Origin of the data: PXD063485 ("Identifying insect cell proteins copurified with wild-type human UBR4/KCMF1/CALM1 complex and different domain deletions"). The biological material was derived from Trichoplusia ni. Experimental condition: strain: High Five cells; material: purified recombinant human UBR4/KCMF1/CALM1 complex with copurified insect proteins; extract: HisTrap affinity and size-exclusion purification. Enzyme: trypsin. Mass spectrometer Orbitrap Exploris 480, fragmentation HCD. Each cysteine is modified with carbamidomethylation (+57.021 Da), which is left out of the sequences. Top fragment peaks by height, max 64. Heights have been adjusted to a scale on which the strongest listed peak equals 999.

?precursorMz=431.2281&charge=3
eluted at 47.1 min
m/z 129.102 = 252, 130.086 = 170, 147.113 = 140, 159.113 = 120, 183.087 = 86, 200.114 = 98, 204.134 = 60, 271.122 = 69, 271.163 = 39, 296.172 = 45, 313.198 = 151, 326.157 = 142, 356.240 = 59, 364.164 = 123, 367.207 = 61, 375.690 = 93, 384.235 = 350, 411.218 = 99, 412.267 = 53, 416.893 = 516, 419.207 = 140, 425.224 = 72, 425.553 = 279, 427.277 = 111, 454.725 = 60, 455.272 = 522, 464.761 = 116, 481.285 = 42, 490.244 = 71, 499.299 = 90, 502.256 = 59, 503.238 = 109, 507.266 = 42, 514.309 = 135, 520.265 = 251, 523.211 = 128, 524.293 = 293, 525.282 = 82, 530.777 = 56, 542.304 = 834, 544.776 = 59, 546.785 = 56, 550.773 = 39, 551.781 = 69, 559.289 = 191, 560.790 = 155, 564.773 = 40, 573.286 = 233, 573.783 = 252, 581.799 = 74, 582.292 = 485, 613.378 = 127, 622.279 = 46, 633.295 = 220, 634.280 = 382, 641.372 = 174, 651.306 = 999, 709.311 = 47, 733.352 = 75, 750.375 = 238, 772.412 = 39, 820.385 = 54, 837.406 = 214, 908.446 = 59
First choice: [Carbamyl]-RLAASVMRCGK (90%)
Mods: carbamylation on the N-terminus
Elemental formula: C51H94N20O15S2
Monoisotopic mass: 1290.6649 Da
Mass error: -1.9 ppm
Cleavages seen: 10 of 10
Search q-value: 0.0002
Protein's organism: Trichoplusia ni
Observed mass: 1290.662 Da
Matched peaks:
- y1, 147.11
- y2, 204.13
- y3, 364.16
- y4, 520.27
- y5, 651.31
- y5++, 326.16
- y6, 750.38
- y6++, 375.69
- y7, 837.41
- y7++, 419.21
- y8, 908.45
- y8++, 454.73
- y9++, 490.24
- y10++, 546.79
- b1, 200.11
- b2, 313.20
- b3, 384.24
- b4, 455.27
- b5, 542.30
- b6, 641.37
- b7, 772.41
- b8++, 464.76
- b9++, 544.78
- b10++, 573.29
- y1-H2O, 129.10
- y1-NH3, 130.09
- y4-H2O, 502.26
- y4-NH3, 503.24
- y5-NH3, 634.28
- y6-NH3, 733.35
- y7-NH3, 820.39
- b2-NH3, 296.17
- b3-NH3, 367.21
- b5-H2O, 524.29
- b5-NH3, 525.28
- b10-NH3++, 564.77
- a3, 356.24
- a4, 427.28
- a5, 514.31
- a6, 613.38
- precursor-H2O+++, 425.22
- precursor-NH3+++, 425.55
- b10++ 13C, 573.78